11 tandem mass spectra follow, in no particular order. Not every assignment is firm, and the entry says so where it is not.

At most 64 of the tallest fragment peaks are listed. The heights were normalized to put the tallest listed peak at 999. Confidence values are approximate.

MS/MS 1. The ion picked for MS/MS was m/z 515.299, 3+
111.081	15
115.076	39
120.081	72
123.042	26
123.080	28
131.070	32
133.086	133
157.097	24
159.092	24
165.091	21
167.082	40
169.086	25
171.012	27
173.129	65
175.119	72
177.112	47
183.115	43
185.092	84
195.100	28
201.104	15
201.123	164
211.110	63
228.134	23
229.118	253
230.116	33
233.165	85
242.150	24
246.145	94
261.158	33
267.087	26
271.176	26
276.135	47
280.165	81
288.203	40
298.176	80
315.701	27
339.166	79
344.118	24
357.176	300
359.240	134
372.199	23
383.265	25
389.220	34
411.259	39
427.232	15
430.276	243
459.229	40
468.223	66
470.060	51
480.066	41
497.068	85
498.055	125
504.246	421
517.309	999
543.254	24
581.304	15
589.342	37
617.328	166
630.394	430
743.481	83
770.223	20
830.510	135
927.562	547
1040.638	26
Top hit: (fo)-SLQFLPSIISAALR
Assignment confidence: 80%
Other possibilities: S(fo)LQFLPSIISAALR (10%)
The doubt is over which residue is modified.
Observed mass: 1542.875 Da
Peaks accounted for, taking the likeliest candidate:
120.081	imm(F)
157.097	internal PS-CO
167.082	internal PS-H2O
175.119	y1
185.092	internal PS
201.123	a2
211.110	b2-H2O
229.118	b2
233.165	internal FL-CO
242.150	internal LQ
261.158	internal FL
271.176	y2-NH3
276.135	internal QF
280.165	internal LPS-H2O
288.203	y2
298.176	internal LPS
315.701	y6++
339.166	b3-H2O
357.176	b3
359.240	y3
389.220	internal LQF
411.259	internal LPSI
430.276	y4
504.246	b4
517.309	y5
617.328	b5
630.394	y6
743.481	y7
830.510	y8
927.562	y9
1040.638	y10

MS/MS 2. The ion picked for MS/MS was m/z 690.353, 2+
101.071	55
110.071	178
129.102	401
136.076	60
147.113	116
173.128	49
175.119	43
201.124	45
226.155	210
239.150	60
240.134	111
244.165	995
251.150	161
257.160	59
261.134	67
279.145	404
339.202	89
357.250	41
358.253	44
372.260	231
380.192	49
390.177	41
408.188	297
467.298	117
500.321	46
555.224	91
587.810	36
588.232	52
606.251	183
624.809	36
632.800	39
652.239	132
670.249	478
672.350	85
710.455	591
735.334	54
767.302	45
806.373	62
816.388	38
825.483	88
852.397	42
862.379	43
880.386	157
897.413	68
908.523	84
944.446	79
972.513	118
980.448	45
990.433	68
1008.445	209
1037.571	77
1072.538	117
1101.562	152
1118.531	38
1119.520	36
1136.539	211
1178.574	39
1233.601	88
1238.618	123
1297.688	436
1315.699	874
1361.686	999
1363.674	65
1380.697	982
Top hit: (fo)-LHEM(ox)DPLQKPK
Assignment confidence: 90%
Calculated mass: 1378.6915 Da | Intensity explained: 61% | Observed mass: 1378.691 Da | Stretches of unproven order: none
Peaks accounted for:
101.071	imm(Q)
110.071	imm(H)
129.102	y1-H2O
147.113	y1
226.155	y2-H2O
244.165	y2
251.150	a2
257.160	internal QK
261.134	b2-H2O
279.145	b2
339.202	internal PLQ
372.260	y3
380.192	a3
390.177	b3-H2O
408.188	b3
467.298	internal PLQK
500.321	y4
555.224	b4
606.251	b5-CH4SO
652.239	b5-H2O
670.249	b5
710.455	y6
767.302	b6
816.388	b7-CH4SO
825.483	y7
852.397	a7
862.379	b7-H2O
880.386	b7
908.523	y8-CH4SO
944.446	b8-CH4SO
972.513	y8
980.448	a8
990.433	b8-H2O
1008.445	b8
1072.538	b9-CH4SO
1101.562	y9
1118.531	b9-H2O
1119.520	b9-NH3
1136.539	b9
1233.601	b10
1238.618	y10

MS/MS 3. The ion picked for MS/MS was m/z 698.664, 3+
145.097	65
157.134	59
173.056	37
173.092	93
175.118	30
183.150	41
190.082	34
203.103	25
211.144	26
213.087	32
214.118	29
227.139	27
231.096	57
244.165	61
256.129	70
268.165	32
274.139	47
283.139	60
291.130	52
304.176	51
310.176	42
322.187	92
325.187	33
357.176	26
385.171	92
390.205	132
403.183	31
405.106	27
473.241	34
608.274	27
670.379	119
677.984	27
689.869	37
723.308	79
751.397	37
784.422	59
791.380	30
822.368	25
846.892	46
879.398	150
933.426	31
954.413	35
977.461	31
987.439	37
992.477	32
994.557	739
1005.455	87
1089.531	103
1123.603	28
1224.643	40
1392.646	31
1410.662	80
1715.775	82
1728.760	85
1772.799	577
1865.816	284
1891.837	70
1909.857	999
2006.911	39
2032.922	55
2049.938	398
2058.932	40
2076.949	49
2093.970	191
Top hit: none found
Observed mass: 2092.970 Da

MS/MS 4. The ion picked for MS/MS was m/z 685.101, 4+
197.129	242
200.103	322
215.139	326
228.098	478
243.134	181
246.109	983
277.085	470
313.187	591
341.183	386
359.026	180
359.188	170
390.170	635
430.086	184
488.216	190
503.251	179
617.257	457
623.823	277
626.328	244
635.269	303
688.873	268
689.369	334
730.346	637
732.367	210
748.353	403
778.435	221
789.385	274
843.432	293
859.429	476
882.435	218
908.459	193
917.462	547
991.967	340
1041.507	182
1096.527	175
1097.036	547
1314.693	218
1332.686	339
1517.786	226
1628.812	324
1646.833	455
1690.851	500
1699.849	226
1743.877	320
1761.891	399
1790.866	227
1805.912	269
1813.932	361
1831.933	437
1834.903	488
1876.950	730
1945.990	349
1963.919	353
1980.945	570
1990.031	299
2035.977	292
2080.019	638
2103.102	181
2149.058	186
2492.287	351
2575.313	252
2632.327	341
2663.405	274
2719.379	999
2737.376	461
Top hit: SGTIM(ox)ELLAEDGKPVSVDTPLFVIAP and a sodium ion in place of a proton (+21.982 Da), position not fixed by the fragments
Assignment confidence: 40%
Observed mass: 2736.375 Da
Peaks accounted for:
228.098	b3-H2O
246.109	b3
341.183	b4-H2O
359.188	b4
488.216	b5-H2O
503.251	internal IM(ox)EL
617.257	b6-H2O
623.823	y23++++
635.269	b6
730.346	b7-H2O
748.353	b7
843.432	b8-H2O
1096.527	b21++
1743.877	b17
1805.912	y17
1876.950	y18
1963.919	b19-H2O
1990.031	y19
2103.102	y20
2492.287	y23
2575.313	y24-H2O
2632.327	y25-H2O
2737.376	prec

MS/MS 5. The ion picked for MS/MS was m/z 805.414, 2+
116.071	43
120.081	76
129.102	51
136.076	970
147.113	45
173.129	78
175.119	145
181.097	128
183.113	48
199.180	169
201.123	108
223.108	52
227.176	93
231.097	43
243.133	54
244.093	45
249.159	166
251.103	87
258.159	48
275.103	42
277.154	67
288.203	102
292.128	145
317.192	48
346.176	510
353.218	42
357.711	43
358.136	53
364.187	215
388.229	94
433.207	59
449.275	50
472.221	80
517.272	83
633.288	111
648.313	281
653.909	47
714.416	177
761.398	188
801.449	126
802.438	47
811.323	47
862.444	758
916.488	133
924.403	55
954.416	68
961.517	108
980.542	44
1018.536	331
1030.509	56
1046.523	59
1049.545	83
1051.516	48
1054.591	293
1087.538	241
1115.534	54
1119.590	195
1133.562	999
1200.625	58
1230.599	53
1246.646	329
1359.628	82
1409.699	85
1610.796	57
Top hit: LSYLS(fo)GVTIMEAAAR
Assignment confidence: 90%
Calculated mass: 1608.8181 Da | Intensity explained: 62% | Observed mass: 1608.813 Da | Stretches of unproven order: L1-S2
Peaks accounted for:
136.076	imm(Y)
173.129	a2
175.119	y1
183.113	b2-H2O
201.123	b2
223.108	internal SY-CO
249.159	internal YL-CO
251.103	internal SY
277.154	internal YL
317.192	y3
346.176	b3-H2O
364.187	b3
388.229	y4
517.272	y5
648.313	y6
761.398	y7
862.444	y8
961.517	y9
1018.536	y10
1133.562	y11
1246.646	y12
1409.699	y13

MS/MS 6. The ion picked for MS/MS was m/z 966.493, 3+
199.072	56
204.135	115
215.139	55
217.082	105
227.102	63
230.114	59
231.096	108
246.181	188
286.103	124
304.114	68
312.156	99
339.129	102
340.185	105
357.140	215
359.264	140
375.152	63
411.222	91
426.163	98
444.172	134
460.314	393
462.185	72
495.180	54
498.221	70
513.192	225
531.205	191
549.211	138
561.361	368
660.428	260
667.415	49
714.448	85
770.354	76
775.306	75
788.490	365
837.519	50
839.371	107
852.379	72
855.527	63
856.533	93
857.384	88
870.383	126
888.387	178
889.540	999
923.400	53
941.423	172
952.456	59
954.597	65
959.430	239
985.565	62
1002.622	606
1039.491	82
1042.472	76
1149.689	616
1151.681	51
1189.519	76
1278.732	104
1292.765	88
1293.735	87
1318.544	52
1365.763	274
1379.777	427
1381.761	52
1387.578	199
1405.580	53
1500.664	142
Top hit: ESSASSPELATEESISE(me)FLTQVTTLVK
Assignment confidence: 75%
Other possibilities: ESSASSPELATEE(me)SISEFLTQVTTLVK (5%)
The doubt is over which residue is modified.
Observed mass: 2896.457 Da
Peaks accounted for, taking the likeliest candidate:
199.072	b2-H2O
215.139	internal LT
217.082	b2
227.102	internal PE
230.114	internal TQ
231.096	internal TE
246.181	y2
286.103	b3-H2O
304.114	b3
340.185	internal PEL
357.140	b4-H2O
359.264	y3
375.152	b4
411.222	internal PELA
444.172	b5-H2O
460.314	y4
462.185	b5
531.205	b6-H2O
549.211	b6
561.361	y5
660.428	y6
775.306	b8
788.490	y7
870.383	b9-H2O
888.387	b9
889.540	y8
941.423	b10-H2O
959.430	b10
1002.622	y9
1042.472	b11-H2O
1149.689	y10
1189.519	b12
1292.765	y11
1318.544	b13
1379.777	y12
1387.578	b14-H2O
1405.580	b14
1500.664	b15-H2O

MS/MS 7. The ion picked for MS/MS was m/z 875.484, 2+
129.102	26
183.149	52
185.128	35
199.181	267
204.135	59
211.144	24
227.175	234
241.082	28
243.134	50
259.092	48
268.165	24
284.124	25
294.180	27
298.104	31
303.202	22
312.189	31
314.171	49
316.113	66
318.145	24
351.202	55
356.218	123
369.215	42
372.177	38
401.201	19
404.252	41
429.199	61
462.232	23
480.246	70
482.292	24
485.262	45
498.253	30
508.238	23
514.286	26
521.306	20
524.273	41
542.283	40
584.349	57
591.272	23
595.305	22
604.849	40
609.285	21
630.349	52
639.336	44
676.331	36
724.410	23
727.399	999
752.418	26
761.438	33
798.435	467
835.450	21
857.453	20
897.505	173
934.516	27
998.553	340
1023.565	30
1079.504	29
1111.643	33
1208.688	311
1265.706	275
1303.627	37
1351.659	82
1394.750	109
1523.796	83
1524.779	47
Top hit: unknown
Observed mass: 1748.953 Da

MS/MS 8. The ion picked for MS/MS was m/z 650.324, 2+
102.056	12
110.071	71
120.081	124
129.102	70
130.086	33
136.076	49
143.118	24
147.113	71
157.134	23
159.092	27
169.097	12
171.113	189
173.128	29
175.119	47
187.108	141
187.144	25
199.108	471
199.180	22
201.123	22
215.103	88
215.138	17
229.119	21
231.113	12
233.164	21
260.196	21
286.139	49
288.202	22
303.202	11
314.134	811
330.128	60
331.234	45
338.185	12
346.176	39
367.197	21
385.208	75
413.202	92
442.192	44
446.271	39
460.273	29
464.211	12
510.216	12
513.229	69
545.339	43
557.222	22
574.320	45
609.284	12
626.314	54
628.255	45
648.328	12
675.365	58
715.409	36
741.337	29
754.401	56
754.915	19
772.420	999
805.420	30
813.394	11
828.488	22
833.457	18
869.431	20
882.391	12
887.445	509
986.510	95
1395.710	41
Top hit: (fo)-GLDVDPTNEALK
Assignment confidence: 85%
Calculated mass: 1298.6354 Da | Intensity explained: 81% | Observed mass: 1298.633 Da | Stretches of unproven order: G1-L2
Peaks accounted for:
102.056	imm(E)
129.102	y1-H2O
130.086	y1-NH3
147.113	y1
171.113	a2
187.108	internal DV-CO
199.108	b2
201.123	internal LD-CO
215.103	internal DV
229.119	internal LD
260.196	y2
286.139	a3
314.134	b3
330.128	internal DVD
331.234	y3
338.185	y6++
385.208	a4
413.202	b4
442.192	internal PTNE
460.273	y4
510.216	b5-H2O
513.229	internal PTNEA
574.320	y5
626.314	internal PTNEAL
675.365	y6
754.401	y7-H2O
772.420	y7
869.431	y8-H2O
887.445	y8
986.510	y9

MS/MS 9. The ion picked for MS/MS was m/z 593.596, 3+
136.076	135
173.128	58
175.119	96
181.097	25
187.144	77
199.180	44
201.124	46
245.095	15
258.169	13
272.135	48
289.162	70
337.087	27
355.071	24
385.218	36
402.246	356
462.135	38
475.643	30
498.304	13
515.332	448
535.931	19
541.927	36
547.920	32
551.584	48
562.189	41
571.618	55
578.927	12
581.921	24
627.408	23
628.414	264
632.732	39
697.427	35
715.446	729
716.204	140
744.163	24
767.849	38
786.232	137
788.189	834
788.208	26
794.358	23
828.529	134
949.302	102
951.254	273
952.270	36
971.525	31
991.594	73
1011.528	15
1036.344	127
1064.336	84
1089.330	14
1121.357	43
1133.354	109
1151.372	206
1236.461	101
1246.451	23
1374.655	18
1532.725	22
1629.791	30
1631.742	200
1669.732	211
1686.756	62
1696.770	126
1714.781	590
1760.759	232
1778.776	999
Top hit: M(ox)PC(cam)TEDYLSLILNR with a calcium ion in place of two protons (+37.947 Da) (unlocalised)
Assignment confidence: 90%
Source protein: Albumin (ALB, P02769) | Residues: 469-482 | Observed mass: 1777.766 Da
Peaks accounted for:
136.076	imm(Y)
173.128	internal LS-CO
175.119	y1
181.097	b2-CH4SO
201.124	internal LS
245.095	b2
258.169	y4++
272.135	y2-NH3
289.162	y2
385.218	y3-NH3
402.246	y3
498.304	y4-NH3
515.332	y4
628.414	y5
715.446	y6
767.849	y12++
788.189	b6
828.529	y7
951.254	b7
991.594	y8
1036.344	a8
1064.336	b8
1133.354	b9-H2O
1151.372	b9
1246.451	b10-H2O
1374.655	y11
1631.742	y13
1778.776	prec

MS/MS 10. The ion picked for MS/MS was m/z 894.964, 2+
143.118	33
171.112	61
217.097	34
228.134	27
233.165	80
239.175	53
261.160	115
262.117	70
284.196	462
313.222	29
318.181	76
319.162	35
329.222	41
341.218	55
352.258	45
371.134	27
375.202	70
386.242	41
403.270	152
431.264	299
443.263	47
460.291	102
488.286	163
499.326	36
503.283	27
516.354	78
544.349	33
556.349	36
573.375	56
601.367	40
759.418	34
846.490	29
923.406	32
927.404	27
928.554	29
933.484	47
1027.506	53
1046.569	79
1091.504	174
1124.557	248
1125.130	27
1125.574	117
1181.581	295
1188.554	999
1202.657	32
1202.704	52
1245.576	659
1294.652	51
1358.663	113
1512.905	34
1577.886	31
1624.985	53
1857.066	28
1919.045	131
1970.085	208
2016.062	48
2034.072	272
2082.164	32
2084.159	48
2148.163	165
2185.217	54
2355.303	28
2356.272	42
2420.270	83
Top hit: GIIFLGPPASS(fo)M(ox)AALGDK
Assignment confidence: 45%
Other possibilities: GIIFLGPPAS(fo)SM(ox)AALGDK (45%)
The doubt is over which residue is modified.
Observed mass: 1787.913 Da
Peaks accounted for, taking the likeliest candidate:
143.118	a2
171.112	b2
233.165	internal IF-CO
261.160	internal IF
284.196	b3
318.181	internal FLG
319.162	y3
403.270	a4
431.264	b4
503.283	y5
516.354	a5
544.349	b5
573.375	a6
601.367	b6
923.406	y9
1027.506	y11-CH4SO
1091.504	y11
1124.557	y12-CH4SO
1181.581	y13-CH4SO
1188.554	y12
1245.576	y13
1358.663	y14

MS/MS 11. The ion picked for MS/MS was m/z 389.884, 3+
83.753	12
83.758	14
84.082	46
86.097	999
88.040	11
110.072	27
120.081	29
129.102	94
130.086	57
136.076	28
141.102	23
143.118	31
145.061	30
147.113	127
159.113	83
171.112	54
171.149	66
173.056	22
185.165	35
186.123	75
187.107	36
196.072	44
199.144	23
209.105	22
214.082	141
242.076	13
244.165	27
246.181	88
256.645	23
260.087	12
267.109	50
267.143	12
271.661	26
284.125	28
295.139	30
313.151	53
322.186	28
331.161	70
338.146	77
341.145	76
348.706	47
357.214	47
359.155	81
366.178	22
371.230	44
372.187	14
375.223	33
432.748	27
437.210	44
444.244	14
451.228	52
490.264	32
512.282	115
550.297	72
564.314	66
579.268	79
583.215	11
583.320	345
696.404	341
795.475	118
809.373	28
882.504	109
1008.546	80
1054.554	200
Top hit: IGS(fo)SVIAHEVK
Assignment confidence: 75%
Other possibilities: (fo)-IGSSVIAHEVK (10%); IGSS(fo)VIAHEVK (5%)
The doubt is over which residue is modified.
Observed mass: 1166.630 Da
Peaks accounted for, taking the likeliest candidate:
84.082	imm(K-NH3)
86.097	imm(L/I)
110.072	imm(H)
129.102	y1-H2O
130.086	y1-NH3
143.118	a2
145.061	internal GS(fo)-CO
147.113	y1
159.113	internal SV-CO
171.112	b2
173.056	internal GS(fo)
187.107	internal SV
209.105	internal AH
242.076	internal GS(fo)S-H2O
246.181	y2
256.645	y4++
260.087	internal GS(fo)S
267.109	internal HE
322.186	internal IAH
338.146	internal AHE
348.706	y6++
357.214	y3-H2O
359.155	internal GS(fo)SV
366.178	internal HEV
371.230	internal SVIA
375.223	y3
432.748	y8-H2O++
451.228	internal IAHE
490.264	y9-H2O++
512.282	y4
583.320	y5
696.404	y6
795.475	y7
882.504	y8
1054.554	y10

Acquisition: This one is from Arabidopsis thaliana. Digested with trypsin. The instrument in this experiment was Q Exactive HF. Note that fragments of known charge are reported as if singly charged.